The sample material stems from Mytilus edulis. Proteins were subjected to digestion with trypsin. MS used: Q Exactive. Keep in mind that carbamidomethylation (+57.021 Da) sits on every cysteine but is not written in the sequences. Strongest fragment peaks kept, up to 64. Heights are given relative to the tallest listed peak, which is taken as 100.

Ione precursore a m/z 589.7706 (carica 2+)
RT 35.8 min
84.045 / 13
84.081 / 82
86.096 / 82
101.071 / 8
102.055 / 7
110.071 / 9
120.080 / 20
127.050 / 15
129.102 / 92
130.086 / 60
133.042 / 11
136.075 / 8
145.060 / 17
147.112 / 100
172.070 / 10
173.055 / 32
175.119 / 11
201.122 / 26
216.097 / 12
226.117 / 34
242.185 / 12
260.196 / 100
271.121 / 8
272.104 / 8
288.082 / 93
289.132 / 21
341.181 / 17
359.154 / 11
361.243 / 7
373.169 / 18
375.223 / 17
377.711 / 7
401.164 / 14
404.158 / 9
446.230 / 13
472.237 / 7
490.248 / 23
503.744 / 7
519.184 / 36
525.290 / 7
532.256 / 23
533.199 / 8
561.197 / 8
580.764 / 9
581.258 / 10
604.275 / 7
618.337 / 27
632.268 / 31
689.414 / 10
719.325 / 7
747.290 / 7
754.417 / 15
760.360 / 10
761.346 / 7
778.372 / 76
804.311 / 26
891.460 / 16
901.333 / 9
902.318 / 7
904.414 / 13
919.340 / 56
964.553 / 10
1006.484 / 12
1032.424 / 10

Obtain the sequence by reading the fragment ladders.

The precursor m/z of 589.7706 at charge 2+ translates to a neutral mass of 1177.527 Da.

y ions read from the C-terminal end; the starting point is water plus a proton (19.018):
y1 147.112: +128.094 = K
y2 260.196: +113.084 = L/I
y3 375.223: +115.027 = D
y4 490.248: +115.025 = D
y5 618.337: +128.089 = K
y6 778.372: +160.035 = C(+57.02)
y7 891.460: +113.088 = L/I
y8 1006.484: +115.024 = D
What is left from the last y ion to MH+: 172.05 = a gap (could be D + G, in either order)

b ladder, read from the N-terminal end, beginning with a proton (1.007):
b2 173.055: +172.048 = a gap (could be D + G, in either order)
b3 288.082: +115.027 = D
b4 401.164: +113.082 = L/I
b5 561.197: +160.033 = C(+57.02)
b7 804.311: +243.114 = a gap (could be D + K, or G + W, or R + S, in either order)
b8 919.340: +115.029 = D
b9 1032.424: +113.084 = L/I
Step from the final b ion to the whole peptide (MH+ - H2O): 128.10 = K

These singly charged ions give only part of the sequence: <172.048>DLCKDDLK. Any L could be I.

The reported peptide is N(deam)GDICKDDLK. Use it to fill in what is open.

Gap 172.048 -> N(deam)G (172.048)
Total: 1177.529 Da calculated, 1177.527 Da from the precursor.

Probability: 0.99
Fragment assignments: y2 = 260.196, y1 = 147.112, b3 = 288.082, y1-H2O = 129.102, Imm-L/I = 86.096, Imm-K-NH3 = 84.081, y6 = 778.372, y1-NH3 = 130.086, b8 = 919.340, int. CKDD = 519.184, b2 = 173.055, y5 = 618.337, b7 = 804.311, y4 = 490.248, y9++ = 532.256, int. CK = 289.132, a4 = 373.169, a2 = 145.060, y3 = 375.223, y7 = 891.460, b4 = 401.164, y7++ = 446.230, y2-H2O = 242.185, y8 = 1006.484, int. KDD = 359.154, Imm-C(cam) = 133.042, b9 = 1032.424, precursor-NH3++ = 581.258, y6-H2O = 760.360, precursor-H2O++ = 580.764, int. CKD = 404.158, b8-H2O = 901.333, a5 = 533.199, b5 = 561.197, y8++ = 503.744, y4-H2O = 472.237, b8-NH3 = 902.318, y6-NH3 = 761.346